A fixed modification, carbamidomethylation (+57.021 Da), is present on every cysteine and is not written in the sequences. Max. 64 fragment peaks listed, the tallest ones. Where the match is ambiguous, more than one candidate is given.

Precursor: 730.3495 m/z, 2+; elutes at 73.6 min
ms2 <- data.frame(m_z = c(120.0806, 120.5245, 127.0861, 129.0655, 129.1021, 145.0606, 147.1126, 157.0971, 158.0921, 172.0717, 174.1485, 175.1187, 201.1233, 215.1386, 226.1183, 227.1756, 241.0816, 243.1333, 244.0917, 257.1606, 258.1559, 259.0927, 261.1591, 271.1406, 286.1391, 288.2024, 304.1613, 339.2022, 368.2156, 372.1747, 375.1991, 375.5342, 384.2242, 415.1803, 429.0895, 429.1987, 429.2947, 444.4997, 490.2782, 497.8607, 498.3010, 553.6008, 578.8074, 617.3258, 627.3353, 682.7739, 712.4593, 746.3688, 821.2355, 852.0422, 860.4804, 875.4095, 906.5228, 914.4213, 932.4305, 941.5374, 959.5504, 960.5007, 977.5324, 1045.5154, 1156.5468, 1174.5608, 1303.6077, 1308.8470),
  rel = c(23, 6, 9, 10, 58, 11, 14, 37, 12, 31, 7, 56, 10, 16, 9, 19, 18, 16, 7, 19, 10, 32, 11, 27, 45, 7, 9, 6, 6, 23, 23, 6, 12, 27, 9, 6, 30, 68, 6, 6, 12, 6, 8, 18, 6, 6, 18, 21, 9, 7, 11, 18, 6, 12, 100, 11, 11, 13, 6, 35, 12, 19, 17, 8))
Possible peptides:
  (+43.01)-IEELGEEIEAER (0.99)
Chemical formula: C60H98N16O26 | Calculated monoisotopic mass: 1458.6838 Da | Error: +0.4 ppm | Explained intensity: 55% | Protein: Myosin-8 (MYH8, P13535) | Taxon: Homo sapiens | Residues whose order the peaks leave open: I8-E9
Assigned peaks: 175.1187 is y1; 304.1613 is y2; 375.1991 is y3; 617.3258 is y5; 746.3688 is y6; 875.4095 is y7; 932.4305 is y8; 1045.5154 is y9; 1174.5608 is y10; 1303.6077 is y11; 157.0971 is b1; 286.1391 is b2; 415.1803 is b3; 1156.5468 is b10; 158.0921 is y1-NH3; 429.1987 is y7-H2O++; 914.4213 is y8-H2O; 129.1021 is a1; 215.1386 is int. EL-CO; 241.0816 is int. EE-H2O; 243.1333 is int. EL; 259.0927 is int. EE; 372.1747 is int. EEL

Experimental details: The material is from Homo sapiens. Conditions of this sample: clinical group: histologically normal; time: adult; material: esophagus; extract: basic reversed-phase peptide fractionation; method: basic reversed-phase fractionation, LTQ Orbitrap Elite; fraction: 02. Digest: trypsin. MS/MS fragmentation: HCD.